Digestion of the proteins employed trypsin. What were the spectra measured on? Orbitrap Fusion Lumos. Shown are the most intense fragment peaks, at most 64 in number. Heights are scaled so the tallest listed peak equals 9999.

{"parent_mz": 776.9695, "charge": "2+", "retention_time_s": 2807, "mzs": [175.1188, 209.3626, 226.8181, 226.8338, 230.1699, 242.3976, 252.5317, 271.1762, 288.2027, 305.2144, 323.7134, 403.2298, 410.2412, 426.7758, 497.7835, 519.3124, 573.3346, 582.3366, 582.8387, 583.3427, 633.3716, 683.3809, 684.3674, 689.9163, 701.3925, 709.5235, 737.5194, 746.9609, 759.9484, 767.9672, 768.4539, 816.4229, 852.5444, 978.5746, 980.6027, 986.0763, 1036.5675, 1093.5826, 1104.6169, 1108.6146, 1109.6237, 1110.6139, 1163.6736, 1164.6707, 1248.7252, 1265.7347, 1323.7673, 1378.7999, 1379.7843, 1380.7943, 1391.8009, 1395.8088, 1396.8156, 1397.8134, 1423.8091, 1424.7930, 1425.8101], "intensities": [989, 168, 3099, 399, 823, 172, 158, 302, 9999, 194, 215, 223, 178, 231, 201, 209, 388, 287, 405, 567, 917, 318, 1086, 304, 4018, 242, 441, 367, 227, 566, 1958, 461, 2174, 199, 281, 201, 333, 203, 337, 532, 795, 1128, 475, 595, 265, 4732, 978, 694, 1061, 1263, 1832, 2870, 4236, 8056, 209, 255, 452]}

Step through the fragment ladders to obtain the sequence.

The precursor at m/z 776.9695 with charge 2+ has a neutral mass of 1551.924 Da.

y series (read from the C-terminus; start 19.018, water plus a proton):
y1 175.1188: +156.1010 = R
y2 288.2027: +113.0839 = L/I
y3 403.2298: +115.0271 = D
y5 573.3346: +170.1048 = a gap consistent with A + V, or G + L/I
y6 701.3925: +128.0579 = Q
y7 816.4229: +115.0304 = D
The whole peptide (MH+) lies 736.51 above the last y ion, matching K(+304.21) with the terminal +304.21

b ladder as read from the N-terminus, with a proton (1.007) as the base:
b1 737.5194: +736.5121 = K(+304.21) with the terminal +304.21
b2 852.5444: +115.0250 = D
b3 980.6027: +128.0583 = Q
b? 1265.7347: +285.1320 = a gap consistent with E + R, or V + W
From: last b ion; to: whole peptide (MH+ - H2O); difference: 269.19 = a gap consistent with L/I + R

Sequence with mass gaps: (tmtpro)-K(tmtpro)DQ<170.1048>DLR. Leu and Ile weigh the same, so both are written L.

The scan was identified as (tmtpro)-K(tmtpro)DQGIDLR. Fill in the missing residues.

Gap 170.1048 -> GI (170.106)
Total: 1551.923 Da calculated, 1551.924 Da from the precursor.

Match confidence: 0.99
Assignments: 175.1188 [y1], 271.1762 [y2-NH3], 288.2027 [y2], 305.2144 [cleaved tag], 403.2298 [y3], 519.3124 [b4²⁺], 573.3346 [y5], 633.3716 [b6²⁺], 683.3809 [y6-H2O], 684.3674 [y6-NH3], 689.9163 [b7²⁺], 701.3925 [y6], 709.5235 [a1], 737.5194 [b1], 767.9672 [precursor-H2O²⁺], 768.4539 [precursor-NH3²⁺], 816.4229 [y7], 852.5444 [b2], 980.6027 [b3], 1265.7347 [b6]